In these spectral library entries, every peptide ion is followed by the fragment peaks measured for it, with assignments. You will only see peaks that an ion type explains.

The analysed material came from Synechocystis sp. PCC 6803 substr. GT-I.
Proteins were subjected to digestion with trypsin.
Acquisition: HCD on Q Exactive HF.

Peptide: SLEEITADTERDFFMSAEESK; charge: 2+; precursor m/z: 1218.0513
173.129 36 a2+
201.123 39 b2+
216.134 21 y2-H2O+
234.145 100 y2+
259.093 32 EE internal
330.165 34 b3+
345.177 33 y3-H2O+
363.188 48 y3+
459.208 89 b4+
492.230 44 y4+
544.299 15 a5+
563.267 40 y5+
572.293 16 b5+
650.299 61 y6+
781.339 44 y7+
928.409 31 y8+
932.407 16 y16++
988.951 15 y17++
1075.475 25 y9+
1117.989 20 y19++
1209.046 56 precursor-H2O++
1346.599 18 y11+
1360.623 37 b12+
1507.690 24 b13+
1576.697 39 y13+
1654.758 41 b14+
1691.724 30 y14+
1762.748 20 y15+
1763.760 24 y15+ iso1
1785.815 75 b15+
1845.808 16 y16-H2O+
1863.806 59 y16+
1872.825 25 b16+
1943.876 24 b17+
2072.915 41 b18+
2201.951 34 b19+
Estimated probability: 99%

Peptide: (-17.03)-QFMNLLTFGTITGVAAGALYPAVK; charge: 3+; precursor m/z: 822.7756
187.144 6 LT-CO internal
197.129 2 LT-H2O internal
199.180 2 LL-CO internal
215.139 9 LT internal
227.175 8 LL internal
228.134 3 NL internal
242.150 3 VAA internal
246.091 26 MN internal
246.181 6 y2+
258.145 3 TGV internal
268.166 10 PAV internal
317.218 2 y3+
328.222 5 LLT internal
390.148 24 b3+
414.271 66 y4+
431.228 3 YPAV internal
476.196 11 a4+
504.191 40 b4+
577.335 26 y5+
589.284 10 a5+
617.275 100 b5+
690.420 13 y6+
730.359 8 b6+
761.455 12 y7+
813.396 10 b7-H2O+
814.384 7 b7-NH3+
818.477 47 y8+
831.408 8 b7+
889.515 27 y9+
960.461 4 b8-H2O+
960.552 34 y10+
1059.615 7 y11+
1116.640 16 y12+
1217.688 22 y13+
1231.620 3 b11-H2O+
1330.766 3 y14+
Estimated probability: 99%